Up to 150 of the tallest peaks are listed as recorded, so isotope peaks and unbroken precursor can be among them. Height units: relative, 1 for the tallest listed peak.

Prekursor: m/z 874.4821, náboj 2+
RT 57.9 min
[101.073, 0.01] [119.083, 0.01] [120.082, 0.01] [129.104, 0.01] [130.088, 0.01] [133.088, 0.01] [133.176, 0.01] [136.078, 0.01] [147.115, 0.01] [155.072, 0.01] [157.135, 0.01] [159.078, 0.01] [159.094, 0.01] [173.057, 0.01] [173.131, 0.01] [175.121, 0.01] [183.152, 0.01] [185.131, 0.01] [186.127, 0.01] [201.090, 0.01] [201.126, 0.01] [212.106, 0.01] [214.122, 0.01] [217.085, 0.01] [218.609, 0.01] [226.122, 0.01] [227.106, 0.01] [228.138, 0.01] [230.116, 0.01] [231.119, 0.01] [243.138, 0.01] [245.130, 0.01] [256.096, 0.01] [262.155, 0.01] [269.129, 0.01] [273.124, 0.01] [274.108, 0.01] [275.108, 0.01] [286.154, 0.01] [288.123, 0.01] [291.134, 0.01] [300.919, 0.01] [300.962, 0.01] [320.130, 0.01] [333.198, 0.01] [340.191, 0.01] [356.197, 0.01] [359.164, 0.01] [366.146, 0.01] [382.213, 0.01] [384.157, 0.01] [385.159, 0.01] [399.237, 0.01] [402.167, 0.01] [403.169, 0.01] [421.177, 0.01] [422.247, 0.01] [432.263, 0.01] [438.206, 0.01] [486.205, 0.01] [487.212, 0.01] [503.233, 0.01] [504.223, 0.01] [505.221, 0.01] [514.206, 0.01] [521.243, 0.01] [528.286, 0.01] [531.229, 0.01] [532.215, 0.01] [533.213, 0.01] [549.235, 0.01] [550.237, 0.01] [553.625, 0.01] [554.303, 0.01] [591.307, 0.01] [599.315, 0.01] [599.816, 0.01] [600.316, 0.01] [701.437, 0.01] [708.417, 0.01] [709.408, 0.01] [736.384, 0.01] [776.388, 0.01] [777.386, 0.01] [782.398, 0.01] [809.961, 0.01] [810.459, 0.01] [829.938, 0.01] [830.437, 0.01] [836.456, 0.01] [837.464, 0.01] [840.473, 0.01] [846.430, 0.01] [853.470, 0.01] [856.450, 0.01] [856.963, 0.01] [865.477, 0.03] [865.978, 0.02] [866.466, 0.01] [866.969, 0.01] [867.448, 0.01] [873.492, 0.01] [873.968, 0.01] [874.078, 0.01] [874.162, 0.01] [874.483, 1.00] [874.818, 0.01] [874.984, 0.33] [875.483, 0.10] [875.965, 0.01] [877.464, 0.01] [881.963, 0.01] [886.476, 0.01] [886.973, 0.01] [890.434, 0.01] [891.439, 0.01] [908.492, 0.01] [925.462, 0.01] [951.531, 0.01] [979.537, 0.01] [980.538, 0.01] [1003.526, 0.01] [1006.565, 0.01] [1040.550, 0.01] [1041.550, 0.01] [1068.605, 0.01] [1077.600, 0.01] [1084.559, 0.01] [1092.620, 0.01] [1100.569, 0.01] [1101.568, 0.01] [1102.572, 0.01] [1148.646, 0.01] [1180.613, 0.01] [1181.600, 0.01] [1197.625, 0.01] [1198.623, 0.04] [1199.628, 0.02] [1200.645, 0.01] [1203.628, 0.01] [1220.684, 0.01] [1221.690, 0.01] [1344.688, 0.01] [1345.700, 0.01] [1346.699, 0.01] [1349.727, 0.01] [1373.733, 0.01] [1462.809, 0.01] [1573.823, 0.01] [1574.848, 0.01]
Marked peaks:
101.073 imm Q
136.078 imm Y
175.121 y1
245.130 y2-NH3
262.155 y2
269.129 b2-NH3
286.154 b2
382.213 b3-NH3
399.237 b3
432.263 y4
528.286 b4
708.417 y6
809.961 y14++
810.459 y14++ iso1
837.464 y7
840.473 b7
865.477 precursor-H2O++
865.978 precursor-H2O++ iso1
874.483 precursor++
874.984 precursor++ iso1
875.483 precursor++ iso2
908.492 y8
979.537 y9
980.538 y9 iso1
1040.550 b9
1041.550 b9 iso1
1092.620 y10
1203.628 b10
1220.684 y11
1221.690 y11 iso1
1349.727 y12
1373.733 b12
1462.809 y13
1573.823 b14
Best hit: ERLEQLAAEYLGISR - confident, 99%
Modifications: none | Monoisotopic mass: 1746.9264 Da | Mass error: +13.3 ppm | Intensity explained: 81% | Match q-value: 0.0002 | Source protein: Glutamine--fructose-6-phosphate aminotransferase [isomerizing] (glmS, A0A5F0MH84) | Position in protein: 448-462 | Observed mass: 1746.950 Da | Order not shown by the fragments: none
Looks chimeric with: GDTQFPPLNWQEWK/2 at m/z 873.43, with y1 147.115, b2 173.057, b3 274.108, y2 333.198, b4 402.167, b5 549.235, y5 776.388, y6 890.434, y8 1100.569, y9 1197.625, y10 1344.688

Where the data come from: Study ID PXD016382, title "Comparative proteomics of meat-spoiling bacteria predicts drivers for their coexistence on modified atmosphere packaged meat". Sample conditions: material: bacterial cells; medium: meat simulation medium; time: exponential growth phase. The digest was prepared with trypsin. Run on Q Exactive HF-X, fragmented with HCD.